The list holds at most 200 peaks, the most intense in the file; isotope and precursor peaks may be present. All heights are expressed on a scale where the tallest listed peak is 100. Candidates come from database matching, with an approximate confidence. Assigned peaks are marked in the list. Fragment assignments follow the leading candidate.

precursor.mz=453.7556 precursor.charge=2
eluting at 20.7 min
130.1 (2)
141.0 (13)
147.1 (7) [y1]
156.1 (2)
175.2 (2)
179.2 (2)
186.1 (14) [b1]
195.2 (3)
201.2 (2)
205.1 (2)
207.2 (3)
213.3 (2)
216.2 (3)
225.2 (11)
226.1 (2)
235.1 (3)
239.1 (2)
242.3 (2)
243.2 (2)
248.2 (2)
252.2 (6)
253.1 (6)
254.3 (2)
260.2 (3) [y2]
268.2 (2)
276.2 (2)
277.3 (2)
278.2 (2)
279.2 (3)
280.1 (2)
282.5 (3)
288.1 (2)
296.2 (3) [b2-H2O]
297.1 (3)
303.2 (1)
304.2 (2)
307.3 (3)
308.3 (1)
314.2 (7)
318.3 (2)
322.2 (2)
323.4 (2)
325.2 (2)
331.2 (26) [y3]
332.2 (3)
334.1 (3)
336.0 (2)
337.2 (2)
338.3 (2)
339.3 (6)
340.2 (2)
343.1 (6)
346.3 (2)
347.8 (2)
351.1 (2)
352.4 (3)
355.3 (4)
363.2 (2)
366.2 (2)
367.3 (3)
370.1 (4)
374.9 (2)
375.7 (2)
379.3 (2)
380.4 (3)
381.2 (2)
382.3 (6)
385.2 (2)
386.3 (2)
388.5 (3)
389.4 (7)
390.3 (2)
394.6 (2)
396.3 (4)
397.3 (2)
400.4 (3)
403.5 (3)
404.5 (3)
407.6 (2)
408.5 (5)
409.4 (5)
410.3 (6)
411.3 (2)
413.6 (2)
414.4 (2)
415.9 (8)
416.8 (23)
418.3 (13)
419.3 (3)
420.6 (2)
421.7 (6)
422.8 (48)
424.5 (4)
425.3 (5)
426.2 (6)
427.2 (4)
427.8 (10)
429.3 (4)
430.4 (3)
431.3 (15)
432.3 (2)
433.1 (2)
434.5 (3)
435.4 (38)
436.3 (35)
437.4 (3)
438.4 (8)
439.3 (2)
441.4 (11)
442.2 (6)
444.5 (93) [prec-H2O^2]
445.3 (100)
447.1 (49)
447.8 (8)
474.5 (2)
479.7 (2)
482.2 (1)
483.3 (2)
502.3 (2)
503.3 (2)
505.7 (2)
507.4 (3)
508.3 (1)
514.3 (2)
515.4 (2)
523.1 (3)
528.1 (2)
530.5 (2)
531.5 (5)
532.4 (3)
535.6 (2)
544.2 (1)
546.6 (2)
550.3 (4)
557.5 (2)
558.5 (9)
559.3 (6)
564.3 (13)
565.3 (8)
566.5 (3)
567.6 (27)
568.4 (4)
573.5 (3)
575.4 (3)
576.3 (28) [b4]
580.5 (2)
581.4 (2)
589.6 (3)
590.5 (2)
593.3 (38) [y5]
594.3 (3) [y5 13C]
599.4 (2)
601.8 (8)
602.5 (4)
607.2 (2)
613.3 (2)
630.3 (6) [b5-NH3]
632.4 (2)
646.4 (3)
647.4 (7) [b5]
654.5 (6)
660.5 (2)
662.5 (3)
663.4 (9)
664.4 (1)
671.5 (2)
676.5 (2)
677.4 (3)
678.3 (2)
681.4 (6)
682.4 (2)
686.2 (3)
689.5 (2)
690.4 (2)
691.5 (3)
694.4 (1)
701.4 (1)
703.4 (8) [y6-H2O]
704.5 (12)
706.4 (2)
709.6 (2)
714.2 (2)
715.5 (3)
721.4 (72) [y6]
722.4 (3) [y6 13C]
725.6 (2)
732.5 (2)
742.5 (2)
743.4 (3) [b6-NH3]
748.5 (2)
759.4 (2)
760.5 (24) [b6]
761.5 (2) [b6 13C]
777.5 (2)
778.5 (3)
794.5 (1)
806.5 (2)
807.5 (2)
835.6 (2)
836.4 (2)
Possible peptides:
- [+57.0215]-KQFDAIK (40%)
- K[+57.0215]QFDAIK (10%)
The peaks do not settle the modification site.

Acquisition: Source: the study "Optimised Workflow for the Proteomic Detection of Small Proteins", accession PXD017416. Biological source: Bacillus subtilis subsp. subtilis str. 168. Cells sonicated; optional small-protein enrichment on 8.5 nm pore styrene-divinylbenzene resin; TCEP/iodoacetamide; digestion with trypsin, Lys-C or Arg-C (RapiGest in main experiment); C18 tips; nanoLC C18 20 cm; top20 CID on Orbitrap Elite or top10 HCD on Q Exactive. Sample conditions: strain: 168 trp+; material: cells; extract: trypsin digest; method: LTQ Orbitrap Elite, CID. Digestion enzyme: trypsin. The spectra were recorded with CID fragmentation. The fragment scans are low resolution (about ±0.5 m/z).